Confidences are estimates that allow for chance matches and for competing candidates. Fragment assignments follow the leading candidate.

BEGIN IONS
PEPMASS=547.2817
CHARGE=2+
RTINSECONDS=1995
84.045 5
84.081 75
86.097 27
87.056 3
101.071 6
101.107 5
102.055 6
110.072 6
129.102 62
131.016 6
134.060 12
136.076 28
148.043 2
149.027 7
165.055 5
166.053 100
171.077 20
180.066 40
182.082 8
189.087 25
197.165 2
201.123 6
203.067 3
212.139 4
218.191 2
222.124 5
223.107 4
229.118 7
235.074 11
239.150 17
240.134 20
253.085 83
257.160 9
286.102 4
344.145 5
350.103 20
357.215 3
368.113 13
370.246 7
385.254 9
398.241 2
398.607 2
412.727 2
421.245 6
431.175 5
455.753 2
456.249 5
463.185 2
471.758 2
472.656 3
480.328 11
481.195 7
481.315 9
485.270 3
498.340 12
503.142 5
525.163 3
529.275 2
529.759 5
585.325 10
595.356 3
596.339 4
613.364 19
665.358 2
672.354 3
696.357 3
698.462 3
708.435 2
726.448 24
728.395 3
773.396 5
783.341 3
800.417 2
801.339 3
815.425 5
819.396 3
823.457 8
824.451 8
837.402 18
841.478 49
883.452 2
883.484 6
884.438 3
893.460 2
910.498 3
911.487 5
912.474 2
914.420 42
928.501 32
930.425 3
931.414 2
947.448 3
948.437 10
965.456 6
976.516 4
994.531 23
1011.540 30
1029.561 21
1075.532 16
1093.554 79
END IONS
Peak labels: 166.053 y1; 253.085 y2; 368.113 y3; 481.195 y4; 837.402 y7; 965.456 y8; 257.160 b2; 385.254 b3; 498.340 b4; 613.364 b5; 726.448 b6; 841.478 b7; 421.245 b7++; 928.501 b8; 102.055 y1-CH4SO; 148.043 y1-H2O; 189.087 y2-CH4SO; 235.074 y2-H2O; 350.103 y3-H2O; 463.185 y4-H2O; 819.396 y7-H2O; 947.448 y8-H2O; 948.437 y8-NH3; 239.150 b2-H2O; 240.134 b2-NH3; 480.328 b4-H2O; 481.315 b4-NH3; 595.356 b5-H2O; 596.339 b5-NH3; 708.435 b6-H2O; 823.457 b7-H2O; 824.451 b7-NH3; 412.727 b7-NH3++; 910.498 b8-H2O; 911.487 b8-NH3; 455.753 b8-H2O++; 456.249 b8-NH3++; 101.107 a1; 1093.554 p; 201.123 ID-CO internal; 203.067 DS internal; 229.118 ID internal; 344.145 DLD internal; 357.215 KID internal; 370.246 QKI internal; 431.175 DLDS internal; 485.270 QKID internal; 84.045 imm(Q-NH3); 84.081 imm(K-NH3); 86.097 imm(L/I); 101.071 imm(Q)
First choice: KQKIDLDSM[Oxidation] [very high, 99%]
Mods: oxidation on M9
Cleavages seen: 8 of 8
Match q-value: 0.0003
Source protein: Centromere protein H (CENPH, Q9H3R5)
Organism: Homo sapiens
Observed mass: 1092.549 Da
Order not fixed by the main ion series: none

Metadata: Sample source (organism): Homo sapiens. Recorded for this sample: extract: MHC class I immunoprecipitated peptides. The spectra come from peptides that were not subjected to protease digestion. Measurements were performed with orbitrap as the instrument.